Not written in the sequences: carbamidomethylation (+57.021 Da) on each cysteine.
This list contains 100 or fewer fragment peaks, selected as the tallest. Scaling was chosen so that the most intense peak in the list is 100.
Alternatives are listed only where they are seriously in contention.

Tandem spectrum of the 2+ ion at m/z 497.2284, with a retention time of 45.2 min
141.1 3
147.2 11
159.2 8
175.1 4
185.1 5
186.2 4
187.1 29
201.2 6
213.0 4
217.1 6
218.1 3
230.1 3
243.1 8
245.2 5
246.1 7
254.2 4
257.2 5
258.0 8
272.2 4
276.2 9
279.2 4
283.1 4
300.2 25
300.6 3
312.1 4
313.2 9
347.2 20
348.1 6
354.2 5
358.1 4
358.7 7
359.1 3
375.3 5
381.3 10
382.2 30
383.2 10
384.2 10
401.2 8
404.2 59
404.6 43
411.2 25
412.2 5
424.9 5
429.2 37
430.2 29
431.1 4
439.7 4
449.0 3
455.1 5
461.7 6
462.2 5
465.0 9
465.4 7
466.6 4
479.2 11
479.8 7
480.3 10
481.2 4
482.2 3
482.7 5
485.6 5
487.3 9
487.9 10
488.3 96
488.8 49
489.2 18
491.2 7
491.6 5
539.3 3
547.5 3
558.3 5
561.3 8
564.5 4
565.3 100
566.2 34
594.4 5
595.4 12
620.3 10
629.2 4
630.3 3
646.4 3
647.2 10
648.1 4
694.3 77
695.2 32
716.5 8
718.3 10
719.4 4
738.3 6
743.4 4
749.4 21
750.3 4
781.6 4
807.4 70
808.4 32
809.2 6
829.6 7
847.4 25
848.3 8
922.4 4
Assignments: y1 +K 147.2, y2 +E 276.2, y3 +A 347.2, y5 +AM[Oxidation] 565.3, y6 +E 694.3, y7 +L 807.4, y7 2+ 404.2, y8 +D 922.4, b2 +AD 187.1, b3 +L 300.2, b4 +E 429.2, b6 +AM[Oxidation] 647.2, b7 +A 718.3, b8 +E 847.4, b4-H2O 411.2, a2 159.2, a3 272.2, a4 401.2, prec-H2O 2+ 488.3, b4-H2O isotope 412.2, y5 isotope 566.2, b6 isotope 648.1, y6 isotope 695.2, b7 isotope 719.4, y7 isotope 808.4, b8 isotope 848.3
Interpretation: ADLEAM[Oxidation]AEK
Match confidence: firm, 99%
Modifications: oxidation on M6; Intensity explained: 56%

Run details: The biological material was derived from Prymnesium parvum. Sample details: strain: 12B1; material: lyophilized cell pellet; extract: tryptic peptides (urea/SDS lysate). Digestion: trypsin. Data were collected with CID fragmentation on Orbitrap Fusion. Fragment masses are of low resolution, good to about 0.5 m/z.